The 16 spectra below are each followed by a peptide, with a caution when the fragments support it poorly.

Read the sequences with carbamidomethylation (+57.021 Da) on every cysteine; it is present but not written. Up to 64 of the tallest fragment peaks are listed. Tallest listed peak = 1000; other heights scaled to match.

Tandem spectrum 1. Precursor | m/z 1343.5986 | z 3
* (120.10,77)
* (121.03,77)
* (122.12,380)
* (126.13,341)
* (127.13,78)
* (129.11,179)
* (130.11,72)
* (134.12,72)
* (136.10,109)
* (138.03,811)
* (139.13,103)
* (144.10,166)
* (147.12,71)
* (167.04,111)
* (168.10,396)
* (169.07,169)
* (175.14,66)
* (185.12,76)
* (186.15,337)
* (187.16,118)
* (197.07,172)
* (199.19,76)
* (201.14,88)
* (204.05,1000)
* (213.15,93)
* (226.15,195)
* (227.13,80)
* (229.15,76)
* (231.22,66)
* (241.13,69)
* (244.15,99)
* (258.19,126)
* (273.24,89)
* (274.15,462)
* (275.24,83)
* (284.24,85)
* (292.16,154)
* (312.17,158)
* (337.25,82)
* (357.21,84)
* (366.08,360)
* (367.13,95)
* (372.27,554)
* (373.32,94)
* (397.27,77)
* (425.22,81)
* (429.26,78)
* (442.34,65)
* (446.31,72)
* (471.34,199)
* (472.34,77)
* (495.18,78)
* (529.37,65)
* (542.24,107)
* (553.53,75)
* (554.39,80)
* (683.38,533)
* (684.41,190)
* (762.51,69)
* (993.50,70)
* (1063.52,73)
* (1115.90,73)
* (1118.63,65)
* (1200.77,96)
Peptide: no confident match

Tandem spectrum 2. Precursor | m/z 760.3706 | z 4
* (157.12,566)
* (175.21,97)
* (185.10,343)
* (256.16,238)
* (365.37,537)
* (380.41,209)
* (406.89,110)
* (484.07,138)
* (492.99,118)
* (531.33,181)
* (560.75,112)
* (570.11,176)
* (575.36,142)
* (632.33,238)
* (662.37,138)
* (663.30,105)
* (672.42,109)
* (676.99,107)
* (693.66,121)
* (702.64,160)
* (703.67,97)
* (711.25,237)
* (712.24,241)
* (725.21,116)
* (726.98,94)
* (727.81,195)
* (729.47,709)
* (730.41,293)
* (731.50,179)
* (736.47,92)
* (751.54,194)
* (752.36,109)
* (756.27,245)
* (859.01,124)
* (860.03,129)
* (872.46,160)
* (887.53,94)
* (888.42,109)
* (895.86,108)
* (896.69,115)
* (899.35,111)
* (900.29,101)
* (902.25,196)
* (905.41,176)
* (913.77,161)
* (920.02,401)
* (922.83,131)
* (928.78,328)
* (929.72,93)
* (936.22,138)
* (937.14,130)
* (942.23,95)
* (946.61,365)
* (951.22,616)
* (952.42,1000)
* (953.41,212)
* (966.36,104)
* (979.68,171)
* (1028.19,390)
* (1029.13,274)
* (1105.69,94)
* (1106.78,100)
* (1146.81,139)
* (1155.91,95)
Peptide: unidentified

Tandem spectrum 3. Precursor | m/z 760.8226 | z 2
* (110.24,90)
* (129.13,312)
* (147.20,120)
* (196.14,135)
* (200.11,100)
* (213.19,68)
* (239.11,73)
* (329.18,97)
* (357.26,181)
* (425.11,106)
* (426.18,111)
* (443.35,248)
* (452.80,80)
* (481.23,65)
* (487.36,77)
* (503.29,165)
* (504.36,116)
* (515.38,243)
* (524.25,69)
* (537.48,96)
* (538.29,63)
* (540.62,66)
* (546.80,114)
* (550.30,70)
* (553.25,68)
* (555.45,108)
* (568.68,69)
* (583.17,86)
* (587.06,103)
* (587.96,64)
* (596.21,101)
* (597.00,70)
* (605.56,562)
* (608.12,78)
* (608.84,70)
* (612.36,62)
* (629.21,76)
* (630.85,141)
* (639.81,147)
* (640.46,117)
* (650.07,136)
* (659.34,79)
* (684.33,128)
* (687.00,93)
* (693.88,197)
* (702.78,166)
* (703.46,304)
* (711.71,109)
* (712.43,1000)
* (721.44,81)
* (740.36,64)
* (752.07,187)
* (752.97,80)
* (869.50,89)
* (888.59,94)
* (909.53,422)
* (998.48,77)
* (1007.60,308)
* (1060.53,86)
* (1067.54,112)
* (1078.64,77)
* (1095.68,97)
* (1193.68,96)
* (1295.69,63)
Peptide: GSSPSHSAT[Phospho]SVHTSV
Estimated probability: 55%
Alternatives: GSSPSHS[Phospho]ATSVHTSV (25%); GSSPSHSATS[Phospho]VHTSV (10%)
Matched peaks for the first candidate:
- y4, 443.35
- y6, 629.21
- b4, 329.18
- b7, 640.46
- b11, 1078.64
- y10-H3PO4, 1007.60
- b11-H2O, 1060.53
- precursor-H2O^2+, 752.07
- imm H, 110.24

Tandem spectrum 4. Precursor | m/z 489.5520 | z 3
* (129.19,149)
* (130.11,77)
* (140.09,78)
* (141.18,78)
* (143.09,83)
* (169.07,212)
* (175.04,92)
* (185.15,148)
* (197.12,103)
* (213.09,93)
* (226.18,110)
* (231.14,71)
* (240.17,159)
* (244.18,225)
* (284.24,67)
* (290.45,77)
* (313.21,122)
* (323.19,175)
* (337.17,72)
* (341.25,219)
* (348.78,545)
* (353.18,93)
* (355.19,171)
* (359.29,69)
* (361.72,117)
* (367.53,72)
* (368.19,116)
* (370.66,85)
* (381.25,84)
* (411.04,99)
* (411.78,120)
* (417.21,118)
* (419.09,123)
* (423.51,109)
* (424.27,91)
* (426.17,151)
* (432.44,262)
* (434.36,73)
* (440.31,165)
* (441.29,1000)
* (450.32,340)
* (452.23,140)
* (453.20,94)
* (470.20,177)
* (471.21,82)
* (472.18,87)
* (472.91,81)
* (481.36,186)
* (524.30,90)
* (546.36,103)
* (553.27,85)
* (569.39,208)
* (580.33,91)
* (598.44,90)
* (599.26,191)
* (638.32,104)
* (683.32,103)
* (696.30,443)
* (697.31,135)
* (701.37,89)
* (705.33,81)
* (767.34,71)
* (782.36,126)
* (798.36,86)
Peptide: ETPAATEAPS[Phospho]STPK
Estimated probability: 60%
Alternatives: ETPAATEAPSST[Phospho]PK (20%); ETPAATEAPSS[Phospho]TPK (20%)
Matched peaks for the first candidate:
- y2, 244.18
- y5, 599.26
- y6, 696.30
- y6^2+, 348.78
- y7, 767.34
- b2, 231.14
- b5, 470.20
- y2-H2O, 226.18
- y8-H3PO4, 798.36
- y9-H3PO4^2+, 450.32
- b2-H2O, 213.09
- b5-H2O, 452.23
- y6 13C, 697.31

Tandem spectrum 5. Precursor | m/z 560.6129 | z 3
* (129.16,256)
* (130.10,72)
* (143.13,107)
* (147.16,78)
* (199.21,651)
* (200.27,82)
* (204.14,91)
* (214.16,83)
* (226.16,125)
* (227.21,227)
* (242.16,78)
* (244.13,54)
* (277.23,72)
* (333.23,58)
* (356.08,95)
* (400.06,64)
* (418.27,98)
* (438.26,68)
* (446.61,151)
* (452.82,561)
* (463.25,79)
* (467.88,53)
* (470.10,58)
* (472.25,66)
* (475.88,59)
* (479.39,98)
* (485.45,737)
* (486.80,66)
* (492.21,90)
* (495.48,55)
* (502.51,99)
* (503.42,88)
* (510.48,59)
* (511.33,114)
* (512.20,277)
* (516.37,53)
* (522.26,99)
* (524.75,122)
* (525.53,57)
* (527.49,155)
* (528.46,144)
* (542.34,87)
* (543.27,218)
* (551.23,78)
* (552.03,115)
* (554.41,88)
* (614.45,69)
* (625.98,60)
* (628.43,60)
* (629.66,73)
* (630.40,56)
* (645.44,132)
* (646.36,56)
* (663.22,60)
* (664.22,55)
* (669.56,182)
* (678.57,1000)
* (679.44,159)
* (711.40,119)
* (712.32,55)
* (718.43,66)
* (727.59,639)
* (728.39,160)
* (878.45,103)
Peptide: IIPGSKEET[Phospho]PSKEGK
Estimated probability: 65%
Alternatives: IIPGS[Phospho]KEETPSKEGK (25%); IIPGSKEETPS[Phospho]KEGK (5%)
Matched peaks for the first candidate:
- y1, 147.16
- y2, 204.14
- y3, 333.23
- y6, 645.44
- y13^2+, 727.59
- y13^3+, 485.45
- b2, 227.21
- b14^3+, 512.20
- y1-H2O, 129.16
- y6-NH3, 628.43
- a2, 199.21
- y13-H3PO4^3+ or y12^3+, 452.82
- y13-H3PO4^2+ or y12^2+, 678.57
- y6 13C, 646.36

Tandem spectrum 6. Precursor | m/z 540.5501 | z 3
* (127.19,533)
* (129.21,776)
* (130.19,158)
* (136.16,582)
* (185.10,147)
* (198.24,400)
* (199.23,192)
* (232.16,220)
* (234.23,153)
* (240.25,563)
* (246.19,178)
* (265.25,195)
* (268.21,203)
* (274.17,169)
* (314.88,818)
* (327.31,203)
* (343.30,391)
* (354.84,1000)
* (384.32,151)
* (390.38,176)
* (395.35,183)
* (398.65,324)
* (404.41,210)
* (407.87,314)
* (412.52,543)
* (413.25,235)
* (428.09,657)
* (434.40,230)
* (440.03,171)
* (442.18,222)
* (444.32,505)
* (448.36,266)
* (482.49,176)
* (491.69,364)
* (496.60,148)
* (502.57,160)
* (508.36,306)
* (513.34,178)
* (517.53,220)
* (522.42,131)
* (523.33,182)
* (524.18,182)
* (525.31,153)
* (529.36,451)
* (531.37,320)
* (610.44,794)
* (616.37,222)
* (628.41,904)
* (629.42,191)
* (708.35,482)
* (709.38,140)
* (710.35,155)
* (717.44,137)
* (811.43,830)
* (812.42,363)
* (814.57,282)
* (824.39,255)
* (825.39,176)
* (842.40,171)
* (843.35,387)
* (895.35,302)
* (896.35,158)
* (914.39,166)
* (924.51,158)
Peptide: KEPSSVT[Phospho]THSS[Phospho]DGK
Estimated probability: 20%
Alternatives: KEPSSVT[Phospho]THS[Phospho]SDGK (20%); KEPSSVTTHS[Phospho]S[Phospho]DGK (15%); KEPSSVTT[Phospho]HSS[Phospho]DGK (15%)
Matched peaks for the first candidate:
- y6, 710.35
- y7, 811.43
- y8^2+, 496.60
- b4, 442.18
- b5, 529.36
- b6, 628.41
- b6^2+, 314.88
- b9^2+, 524.18
- y1-H2O, 129.21
- b2-H2O, 240.25
- a3, 327.31
- precursor-H3PO4^3+, 508.36
- b6 13C, 629.42
- y7 13C, 812.42

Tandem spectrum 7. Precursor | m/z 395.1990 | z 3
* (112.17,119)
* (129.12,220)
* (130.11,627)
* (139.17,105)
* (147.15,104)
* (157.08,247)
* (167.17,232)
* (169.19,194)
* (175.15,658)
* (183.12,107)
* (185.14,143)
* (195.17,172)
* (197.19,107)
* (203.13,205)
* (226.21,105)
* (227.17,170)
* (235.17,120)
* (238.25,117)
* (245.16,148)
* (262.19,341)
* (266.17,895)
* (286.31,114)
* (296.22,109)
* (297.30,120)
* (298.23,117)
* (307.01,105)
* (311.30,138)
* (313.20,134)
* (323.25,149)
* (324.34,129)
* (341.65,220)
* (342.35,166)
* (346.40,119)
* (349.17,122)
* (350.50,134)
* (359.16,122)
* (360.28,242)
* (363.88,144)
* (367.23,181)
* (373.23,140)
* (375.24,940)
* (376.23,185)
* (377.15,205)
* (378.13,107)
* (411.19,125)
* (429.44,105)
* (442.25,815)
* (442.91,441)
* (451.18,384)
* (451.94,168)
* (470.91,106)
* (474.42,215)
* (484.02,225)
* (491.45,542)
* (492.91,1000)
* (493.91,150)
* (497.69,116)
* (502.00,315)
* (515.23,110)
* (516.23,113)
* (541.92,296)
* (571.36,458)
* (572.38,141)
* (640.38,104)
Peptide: TTSRS[Phospho]PVLSR
Estimated probability: 75%
Alternatives: TTS[Phospho]RSPVLSR (20%)
Matched peaks for the first candidate:
- y1, 175.15
- y2, 262.19
- y3, 375.24
- y4, 474.42
- y5, 571.36
- y5^2+, 286.31
- y8^2+, 491.45
- y9^2+, 541.92
- b2, 203.13
- y2-NH3, 245.16
- y6-H3PO4, 640.38
- y8-H3PO4^2+, 442.25
- y9-H3PO4^2+, 492.91
- b2-H2O, 185.14
- y3 13C, 376.23
- y5 13C, 572.38

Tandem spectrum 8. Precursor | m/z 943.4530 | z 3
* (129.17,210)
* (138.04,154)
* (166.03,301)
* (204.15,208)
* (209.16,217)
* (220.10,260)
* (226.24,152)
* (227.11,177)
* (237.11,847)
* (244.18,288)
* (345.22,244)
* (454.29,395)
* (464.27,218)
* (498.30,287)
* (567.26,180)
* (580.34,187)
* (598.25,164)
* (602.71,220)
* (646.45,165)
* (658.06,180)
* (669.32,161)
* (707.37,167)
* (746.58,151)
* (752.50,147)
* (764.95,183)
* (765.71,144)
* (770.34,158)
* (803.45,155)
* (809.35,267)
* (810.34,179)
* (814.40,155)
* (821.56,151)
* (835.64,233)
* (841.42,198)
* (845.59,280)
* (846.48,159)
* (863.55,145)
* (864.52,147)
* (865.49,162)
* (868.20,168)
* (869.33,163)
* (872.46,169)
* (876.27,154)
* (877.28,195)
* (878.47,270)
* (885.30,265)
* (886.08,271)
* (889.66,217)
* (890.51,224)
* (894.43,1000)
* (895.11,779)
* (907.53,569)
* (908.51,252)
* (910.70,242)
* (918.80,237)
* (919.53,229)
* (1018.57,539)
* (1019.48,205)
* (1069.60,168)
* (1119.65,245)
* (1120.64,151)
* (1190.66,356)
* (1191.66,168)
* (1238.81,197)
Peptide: not identified

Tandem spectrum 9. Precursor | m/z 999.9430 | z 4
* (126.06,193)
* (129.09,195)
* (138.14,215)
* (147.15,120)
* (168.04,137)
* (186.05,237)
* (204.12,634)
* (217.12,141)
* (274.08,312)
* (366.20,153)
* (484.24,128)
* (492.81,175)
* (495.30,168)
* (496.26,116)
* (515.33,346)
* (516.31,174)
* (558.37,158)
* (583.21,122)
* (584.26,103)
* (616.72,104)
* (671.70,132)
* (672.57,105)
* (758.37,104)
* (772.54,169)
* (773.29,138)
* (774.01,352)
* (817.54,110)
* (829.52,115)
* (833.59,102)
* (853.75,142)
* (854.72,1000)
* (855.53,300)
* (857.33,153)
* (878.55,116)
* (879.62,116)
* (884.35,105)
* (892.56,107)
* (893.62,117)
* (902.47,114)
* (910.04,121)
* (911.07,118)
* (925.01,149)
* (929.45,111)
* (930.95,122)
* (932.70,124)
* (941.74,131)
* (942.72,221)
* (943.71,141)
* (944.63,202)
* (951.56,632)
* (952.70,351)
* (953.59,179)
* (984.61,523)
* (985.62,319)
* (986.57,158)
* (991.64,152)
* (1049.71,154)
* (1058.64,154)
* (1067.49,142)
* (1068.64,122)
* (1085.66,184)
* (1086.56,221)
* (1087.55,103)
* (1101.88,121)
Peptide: none found

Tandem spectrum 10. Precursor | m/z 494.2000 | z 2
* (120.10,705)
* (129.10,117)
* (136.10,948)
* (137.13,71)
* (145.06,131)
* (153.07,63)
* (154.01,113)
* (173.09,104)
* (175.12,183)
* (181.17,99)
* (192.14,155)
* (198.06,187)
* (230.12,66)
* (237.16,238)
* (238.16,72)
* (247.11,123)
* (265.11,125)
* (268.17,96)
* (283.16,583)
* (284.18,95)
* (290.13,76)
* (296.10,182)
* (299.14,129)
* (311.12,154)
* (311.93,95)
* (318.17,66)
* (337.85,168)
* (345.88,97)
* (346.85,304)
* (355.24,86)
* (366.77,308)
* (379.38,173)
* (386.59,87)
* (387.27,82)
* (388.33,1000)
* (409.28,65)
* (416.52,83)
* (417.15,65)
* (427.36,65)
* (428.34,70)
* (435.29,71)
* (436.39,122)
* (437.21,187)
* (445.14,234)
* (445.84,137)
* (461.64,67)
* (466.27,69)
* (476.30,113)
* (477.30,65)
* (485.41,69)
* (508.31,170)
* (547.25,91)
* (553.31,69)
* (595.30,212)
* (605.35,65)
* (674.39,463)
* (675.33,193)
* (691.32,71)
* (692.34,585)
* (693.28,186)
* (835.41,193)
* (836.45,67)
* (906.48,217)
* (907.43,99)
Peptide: GGT[Phospho]PSAFDR
Estimated probability: 99%
Alternatives: n/a
Matched peaks:
- y1, 175.12
- y2, 290.13
- y3, 437.21
- y4, 508.31
- y5, 595.30
- y6, 692.34
- y6^2+, 346.85
- b3, 296.10
- y7-H3PO4^2+, 388.33
- y7-H2O^2+, 428.34
- b3-H3PO4, 198.06
- a3, 268.17
- precursor-H3PO4^2+, 445.14
- precursor-H2O^2+, 485.41
- imm F, 120.10
- y6 13C, 693.28

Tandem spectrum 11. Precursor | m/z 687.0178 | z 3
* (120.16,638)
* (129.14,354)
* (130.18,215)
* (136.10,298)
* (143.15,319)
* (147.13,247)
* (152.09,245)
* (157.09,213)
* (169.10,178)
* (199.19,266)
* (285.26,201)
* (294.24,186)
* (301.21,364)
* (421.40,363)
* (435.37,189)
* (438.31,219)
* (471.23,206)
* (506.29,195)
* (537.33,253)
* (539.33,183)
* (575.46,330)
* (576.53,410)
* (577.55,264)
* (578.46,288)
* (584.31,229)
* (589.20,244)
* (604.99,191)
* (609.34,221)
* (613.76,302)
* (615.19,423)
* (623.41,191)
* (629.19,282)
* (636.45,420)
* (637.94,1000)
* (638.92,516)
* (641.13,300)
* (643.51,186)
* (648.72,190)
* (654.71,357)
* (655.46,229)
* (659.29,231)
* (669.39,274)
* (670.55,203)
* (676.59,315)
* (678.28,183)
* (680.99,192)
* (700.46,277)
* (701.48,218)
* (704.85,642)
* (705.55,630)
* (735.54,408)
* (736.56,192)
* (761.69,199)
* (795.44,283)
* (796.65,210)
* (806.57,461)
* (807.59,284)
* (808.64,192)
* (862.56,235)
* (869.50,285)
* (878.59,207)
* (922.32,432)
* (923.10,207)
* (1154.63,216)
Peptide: GVDRT[Phospho]PYLGDVAVVVHPGK
Estimated probability: 98%
Alternatives: n/a
Matched peaks:
- y1, 147.13
- y3, 301.21
- y4, 438.31
- y5, 537.33
- y6, 636.45
- y7, 735.54
- y8, 806.57
- y11^2+, 539.33
- b2, 157.09
- b5, 609.34
- b7, 869.50
- b7^2+, 435.37
- b10, 1154.63
- b9-H3PO4^2+, 471.23
- a2 or y1-H2O, 129.14
- precursor-H3PO4^3+, 654.71
- imm Y, 136.10
- y7 13C, 736.56
- y8 13C, 807.59

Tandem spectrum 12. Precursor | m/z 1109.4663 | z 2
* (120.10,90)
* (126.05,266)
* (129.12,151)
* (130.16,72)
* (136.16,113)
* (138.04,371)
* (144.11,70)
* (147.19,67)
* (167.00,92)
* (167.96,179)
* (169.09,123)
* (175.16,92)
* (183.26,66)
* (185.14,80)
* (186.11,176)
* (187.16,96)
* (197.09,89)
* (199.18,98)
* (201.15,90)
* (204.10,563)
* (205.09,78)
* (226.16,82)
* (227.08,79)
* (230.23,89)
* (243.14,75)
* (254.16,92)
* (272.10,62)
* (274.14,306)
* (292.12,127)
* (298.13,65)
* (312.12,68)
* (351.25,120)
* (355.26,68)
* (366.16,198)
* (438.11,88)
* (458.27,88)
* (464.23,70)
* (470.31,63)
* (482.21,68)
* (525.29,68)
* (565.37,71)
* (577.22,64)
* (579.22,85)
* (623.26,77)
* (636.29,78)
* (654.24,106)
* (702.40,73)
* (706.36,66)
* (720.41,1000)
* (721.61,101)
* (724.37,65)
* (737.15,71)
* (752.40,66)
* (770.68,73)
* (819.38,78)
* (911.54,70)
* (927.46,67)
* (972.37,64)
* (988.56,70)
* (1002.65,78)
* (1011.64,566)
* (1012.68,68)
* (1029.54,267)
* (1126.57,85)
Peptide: no confident match

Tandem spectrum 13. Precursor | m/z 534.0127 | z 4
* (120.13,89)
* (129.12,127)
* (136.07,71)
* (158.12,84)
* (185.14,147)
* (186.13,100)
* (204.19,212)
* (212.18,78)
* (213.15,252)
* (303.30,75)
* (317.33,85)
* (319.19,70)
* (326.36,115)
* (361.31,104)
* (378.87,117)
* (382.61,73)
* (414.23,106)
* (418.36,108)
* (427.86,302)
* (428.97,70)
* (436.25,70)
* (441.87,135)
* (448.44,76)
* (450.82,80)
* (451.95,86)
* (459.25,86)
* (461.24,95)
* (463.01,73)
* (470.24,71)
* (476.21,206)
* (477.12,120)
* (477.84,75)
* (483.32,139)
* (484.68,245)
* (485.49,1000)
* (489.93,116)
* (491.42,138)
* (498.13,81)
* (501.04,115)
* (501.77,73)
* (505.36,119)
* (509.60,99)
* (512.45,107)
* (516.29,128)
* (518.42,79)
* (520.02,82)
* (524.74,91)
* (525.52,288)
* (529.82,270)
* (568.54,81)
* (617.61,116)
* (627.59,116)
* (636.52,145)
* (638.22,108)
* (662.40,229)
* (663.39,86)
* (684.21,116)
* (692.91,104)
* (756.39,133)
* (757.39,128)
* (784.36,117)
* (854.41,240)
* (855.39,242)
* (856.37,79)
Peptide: ERKS[Phospho]PAISFHHTPFVDGK
Estimated probability: 85%
Alternatives: ERKSPAIS[Phospho]FHHTPFVDGK (5%); ERKSPAISFHHT[Phospho]PFVDGK (5%)
Matched peaks for the first candidate:
- y2, 204.19
- y3, 319.19
- y4, 418.36
- y6, 662.40
- y8^2+, 450.82
- y11^2+, 636.52
- y12^2+, 692.91
- y14^3+, 518.42
- b3, 414.23
- b10^2+, 617.61
- y1-H2O, 129.12
- b4-H3PO4, 483.32
- b6-H3PO4^2+, 326.36
- precursor-H3PO4^4+, 509.60
- precursor-H2O^4+, 529.82
- imm F, 120.13
- y6 13C, 663.39

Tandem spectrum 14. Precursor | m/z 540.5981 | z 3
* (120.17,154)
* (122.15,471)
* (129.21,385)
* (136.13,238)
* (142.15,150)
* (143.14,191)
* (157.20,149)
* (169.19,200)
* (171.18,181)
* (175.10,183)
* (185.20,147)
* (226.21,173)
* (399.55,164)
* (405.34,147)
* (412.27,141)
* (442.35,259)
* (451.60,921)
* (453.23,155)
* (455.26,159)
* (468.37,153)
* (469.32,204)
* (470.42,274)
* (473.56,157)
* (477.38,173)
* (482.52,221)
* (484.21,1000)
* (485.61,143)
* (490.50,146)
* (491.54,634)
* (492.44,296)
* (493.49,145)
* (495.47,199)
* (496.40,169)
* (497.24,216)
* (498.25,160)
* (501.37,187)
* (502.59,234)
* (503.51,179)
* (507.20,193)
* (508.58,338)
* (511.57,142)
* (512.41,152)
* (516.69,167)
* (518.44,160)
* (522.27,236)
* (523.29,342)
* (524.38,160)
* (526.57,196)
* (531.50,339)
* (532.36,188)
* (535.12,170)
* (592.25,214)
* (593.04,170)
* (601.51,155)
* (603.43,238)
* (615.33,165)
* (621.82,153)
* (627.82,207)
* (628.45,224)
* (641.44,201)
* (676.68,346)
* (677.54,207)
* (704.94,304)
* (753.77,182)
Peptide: LGPAGNKVIS[Phospho]PSEDR
Estimated probability: 95%
Alternatives: n/a
Matched peaks:
- y1, 175.10
- y5, 603.43
- y7^2+, 442.35
- y8^2+, 491.54
- y11^2+, 641.44
- y13^3+, 484.21
- y14^2+, 753.77
- b2, 171.18
- b12^2+, 601.51
- y14-H3PO4^2+, 704.94
- a2, 143.14
- y12^3+ or y13-H3PO4^3+, 451.60
- y12^2+ or y13-H3PO4^2+, 676.68

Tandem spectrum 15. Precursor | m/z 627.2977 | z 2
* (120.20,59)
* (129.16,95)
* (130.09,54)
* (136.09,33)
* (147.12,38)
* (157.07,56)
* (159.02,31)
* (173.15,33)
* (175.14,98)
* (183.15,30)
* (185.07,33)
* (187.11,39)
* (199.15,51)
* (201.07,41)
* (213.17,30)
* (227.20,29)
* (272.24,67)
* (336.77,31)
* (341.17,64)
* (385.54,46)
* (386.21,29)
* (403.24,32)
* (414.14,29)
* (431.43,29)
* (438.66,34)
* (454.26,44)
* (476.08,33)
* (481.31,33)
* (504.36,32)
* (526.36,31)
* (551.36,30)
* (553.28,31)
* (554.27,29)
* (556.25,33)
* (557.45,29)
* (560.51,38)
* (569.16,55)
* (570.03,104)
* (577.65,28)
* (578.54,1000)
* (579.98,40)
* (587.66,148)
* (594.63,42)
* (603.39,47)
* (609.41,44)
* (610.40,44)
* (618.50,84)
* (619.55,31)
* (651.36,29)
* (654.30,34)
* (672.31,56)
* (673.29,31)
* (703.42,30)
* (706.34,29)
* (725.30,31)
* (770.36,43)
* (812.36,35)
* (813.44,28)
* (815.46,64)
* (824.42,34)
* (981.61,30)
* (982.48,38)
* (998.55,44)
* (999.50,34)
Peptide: RDS[Phospho]IVAELDR
Estimated probability: 85%
Alternatives: n/a
Matched peaks:
- y1, 175.14
- y3, 403.24
- y5, 603.39
- y7, 815.46
- y8, 982.48
- b5, 651.36
- y3-NH3, 386.21
- b3-H3PO4, 341.17
- b4-H3PO4, 454.26
- b5-H3PO4, 553.28
- b9-H3PO4, 981.61
- a1, 129.16
- precursor-H3PO4^2+, 578.54
- precursor-H2O^2+, 618.50

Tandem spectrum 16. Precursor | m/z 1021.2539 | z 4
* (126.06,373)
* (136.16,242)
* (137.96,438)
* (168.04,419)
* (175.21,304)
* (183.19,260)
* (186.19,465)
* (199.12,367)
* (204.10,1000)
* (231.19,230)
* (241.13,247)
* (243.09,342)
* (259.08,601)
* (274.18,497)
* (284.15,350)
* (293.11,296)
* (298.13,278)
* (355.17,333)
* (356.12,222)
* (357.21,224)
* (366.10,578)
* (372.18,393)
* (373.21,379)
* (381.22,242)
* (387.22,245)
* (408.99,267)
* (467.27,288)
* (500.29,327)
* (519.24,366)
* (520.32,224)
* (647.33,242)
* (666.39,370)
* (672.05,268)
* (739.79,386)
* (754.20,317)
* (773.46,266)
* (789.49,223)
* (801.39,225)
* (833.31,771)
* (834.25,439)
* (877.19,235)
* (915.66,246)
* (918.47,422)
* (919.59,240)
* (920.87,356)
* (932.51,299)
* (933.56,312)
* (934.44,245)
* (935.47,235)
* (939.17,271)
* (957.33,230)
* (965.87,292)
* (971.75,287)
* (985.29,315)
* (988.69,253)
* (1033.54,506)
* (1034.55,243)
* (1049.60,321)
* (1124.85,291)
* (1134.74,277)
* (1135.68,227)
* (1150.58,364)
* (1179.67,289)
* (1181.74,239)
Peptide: unidentified

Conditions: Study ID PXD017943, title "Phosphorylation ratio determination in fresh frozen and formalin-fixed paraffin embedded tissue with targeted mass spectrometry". This sample is of Homo sapiens origin. Mass spectrometer: Orbitrap Fusion Lumos. The fragment scans are low resolution (about ±0.5 m/z).